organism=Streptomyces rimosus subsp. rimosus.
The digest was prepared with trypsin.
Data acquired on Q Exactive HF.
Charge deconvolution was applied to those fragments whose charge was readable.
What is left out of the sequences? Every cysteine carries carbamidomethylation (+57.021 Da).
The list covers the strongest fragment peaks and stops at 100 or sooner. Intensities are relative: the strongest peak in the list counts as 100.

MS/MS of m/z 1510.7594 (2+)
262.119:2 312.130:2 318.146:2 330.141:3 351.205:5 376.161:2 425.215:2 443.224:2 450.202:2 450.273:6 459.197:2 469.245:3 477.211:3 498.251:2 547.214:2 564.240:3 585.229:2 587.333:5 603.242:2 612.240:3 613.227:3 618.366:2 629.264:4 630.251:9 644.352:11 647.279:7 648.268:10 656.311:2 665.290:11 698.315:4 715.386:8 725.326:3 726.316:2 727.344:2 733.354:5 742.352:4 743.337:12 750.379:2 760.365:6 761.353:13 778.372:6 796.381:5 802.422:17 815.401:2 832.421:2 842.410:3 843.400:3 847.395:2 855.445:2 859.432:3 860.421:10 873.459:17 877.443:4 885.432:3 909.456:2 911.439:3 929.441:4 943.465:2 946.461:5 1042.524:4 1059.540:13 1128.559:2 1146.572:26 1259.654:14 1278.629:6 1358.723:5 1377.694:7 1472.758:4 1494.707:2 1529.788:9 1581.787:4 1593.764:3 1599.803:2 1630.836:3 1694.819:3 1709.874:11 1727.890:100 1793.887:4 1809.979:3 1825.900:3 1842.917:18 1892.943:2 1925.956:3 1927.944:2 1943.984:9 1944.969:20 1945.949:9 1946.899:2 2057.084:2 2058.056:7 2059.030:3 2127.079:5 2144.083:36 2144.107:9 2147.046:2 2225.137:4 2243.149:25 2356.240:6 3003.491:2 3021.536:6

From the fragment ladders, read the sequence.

For precursor m/z 1510.7594 and charge 2+: neutral mass 3019.504 Da.

We read the y series from the C-terminus, starting from water plus a proton (19.018):
y(n) 351.205: +332.187 = residues not identified by this step
y(n) 450.273: +99.068 = V
y(n) 587.333: +137.060 = H
y(n) 644.352: +57.019 = G
y(n) 715.386: +71.034 = A
y(n) 802.422: +87.036 = S
y(n) 873.459: +71.037 = A
y(n) 1059.540: +186.081 = W
y(n) 1146.572: +87.032 = S
y(n) 1259.654: +113.082 = L/I
y(n) 1358.723: +99.069 = V
y(n) 1472.758: +114.035 = N
y(n) 1529.788: +57.030 = G
y(n) 1630.836: +101.048 = T
y(n) 1727.890: +97.054 = P
y(n) 1842.917: +115.027 = D
y(n) 2144.083: +301.166 = residues not identified by this step
y(n) 2243.149: +99.066 = V
y(n) 2356.240: +113.091 = L/I
How far from the last y ion to MH+? 664.27 = residues not identified by this step

Here is the b series, read from the N-terminus and starting from a proton (1.007):
b(n) 450.202: +449.195 = residues not identified by this step
b(n) 564.240: +114.038 = N
b(n) 665.290: +101.050 = T
b(n) 778.372: +113.082 = L/I
b(n) 877.443: +99.071 = V

Reading, N- to C-terminus: <449.195>NTLV<301.166>DPTGNVLSWASAGHV<332.187> (unresolved stretches are given as masses). L stands for leucine or isoleucine, which have the same mass.

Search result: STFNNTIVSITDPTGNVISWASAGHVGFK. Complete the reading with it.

Gap 449.195 -> STFN (449.191)
Gap 301.166 -> SIT (301.164)
Gap 332.187 -> GFK (332.185)
Calculated mass 3019.504 Da; observed 3019.504 Da.

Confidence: 99%
Explained peaks:
262.12	internal-FN
312.13	internal-NNT-H2O
318.15	b3-H2O+
330.14	internal-NNT
351.21	y3+
376.16	internal-FNN
443.22	internal-NNTI
450.20	b4+
450.27	y4+
469.25	internal-PTGNV
477.21	internal-TFNN
547.21	b5-NH3+
564.24	b5+
587.33	y5+
644.35	y6+
647.28	b6-H2O+
648.27	b6-NH3+
665.29	b6+
715.39	y7+
750.38	a7+
760.37	b7-H2O+
761.35	b7-NH3+
778.37	b7+
802.42	y8+
855.45	y9-H2O+
859.43	b8-H2O+
860.42	b8-NH3+
873.46	y9+
877.44	b8+
946.46	b9-H2O+
1059.54	y10+
1128.56	y11-H2O+
1146.57	y11+
1259.65	y12+
1358.72	y13+
1472.76	y14+
1529.79	y15+
1630.84	y16+
1709.87	y17-H2O+
1727.89	y17+
1825.90	y18-NH3+
1842.92	y18+
1925.96	y19-H2O+
1944.97	b19-NH3+
2144.08	y21+
2225.14	y22-H2O+
2243.15	y22+
2356.24	y23+